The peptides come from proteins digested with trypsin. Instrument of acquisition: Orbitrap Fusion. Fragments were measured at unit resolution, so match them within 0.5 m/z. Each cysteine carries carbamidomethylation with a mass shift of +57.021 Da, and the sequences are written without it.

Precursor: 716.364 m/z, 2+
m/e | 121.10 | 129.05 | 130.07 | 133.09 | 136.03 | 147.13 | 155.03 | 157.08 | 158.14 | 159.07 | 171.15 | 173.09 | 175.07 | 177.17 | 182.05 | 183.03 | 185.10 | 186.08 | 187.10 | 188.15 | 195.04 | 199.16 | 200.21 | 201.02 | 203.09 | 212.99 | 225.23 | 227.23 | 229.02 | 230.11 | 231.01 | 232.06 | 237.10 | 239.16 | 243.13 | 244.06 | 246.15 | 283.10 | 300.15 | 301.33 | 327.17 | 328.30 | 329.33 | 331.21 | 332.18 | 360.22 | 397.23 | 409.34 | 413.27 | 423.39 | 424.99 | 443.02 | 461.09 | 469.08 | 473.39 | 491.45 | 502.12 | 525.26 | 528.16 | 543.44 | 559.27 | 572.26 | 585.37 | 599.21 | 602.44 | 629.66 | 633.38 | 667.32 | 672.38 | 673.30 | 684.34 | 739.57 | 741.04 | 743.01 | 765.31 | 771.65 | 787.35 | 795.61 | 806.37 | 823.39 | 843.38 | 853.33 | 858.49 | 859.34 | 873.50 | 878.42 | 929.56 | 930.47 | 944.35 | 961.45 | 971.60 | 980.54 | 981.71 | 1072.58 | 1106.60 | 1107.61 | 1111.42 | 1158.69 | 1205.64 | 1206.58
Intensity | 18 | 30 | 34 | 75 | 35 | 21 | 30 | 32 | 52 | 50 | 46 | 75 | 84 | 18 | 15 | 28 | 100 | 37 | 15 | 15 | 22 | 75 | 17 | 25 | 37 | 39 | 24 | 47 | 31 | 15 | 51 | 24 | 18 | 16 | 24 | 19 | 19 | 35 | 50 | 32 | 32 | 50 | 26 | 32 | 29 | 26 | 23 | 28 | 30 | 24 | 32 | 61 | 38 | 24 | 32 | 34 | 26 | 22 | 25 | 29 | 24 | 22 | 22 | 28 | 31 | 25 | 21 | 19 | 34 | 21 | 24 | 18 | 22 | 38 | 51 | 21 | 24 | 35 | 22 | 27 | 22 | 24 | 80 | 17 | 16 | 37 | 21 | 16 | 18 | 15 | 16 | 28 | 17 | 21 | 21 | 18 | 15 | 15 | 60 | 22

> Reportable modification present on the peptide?
No.

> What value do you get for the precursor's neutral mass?
The neutral mass is 1430.713 Da, from (m/z − 1.00728) × 2.

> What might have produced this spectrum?
DDETIADLLDALK
ID confidence: high, 99%

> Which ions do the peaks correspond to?
y1-H2O+ (129.05), y1+ (147.13), a2+ (203.09), b2-H2O+ (212.99), b2+ (231.01), y2-NH3+ (243.13), y3+ (331.21), b3+ (360.22), b4-H2O+ (443.02), b4+ (461.09), y5+ (559.27), y6+ (672.38), y7+ (787.35), y8+ (858.49), y8+ isotope (859.34), b8+ (873.50), y9+ (971.60), y10+ (1072.58)

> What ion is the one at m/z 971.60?
The peak at m/z 971.60 comes from y9+, that is, the last 9 residues (IADLLDALK), charge 1+.

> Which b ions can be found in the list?
b2, b3, b4 and b8.

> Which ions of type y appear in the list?
y1, y3, y5, y6, y7, y8, y9 and y10.

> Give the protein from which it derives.
DinB superfamily protein (MSMEI_1318, I7G3P2), residues 112 to 124 (shared; other genes: 1).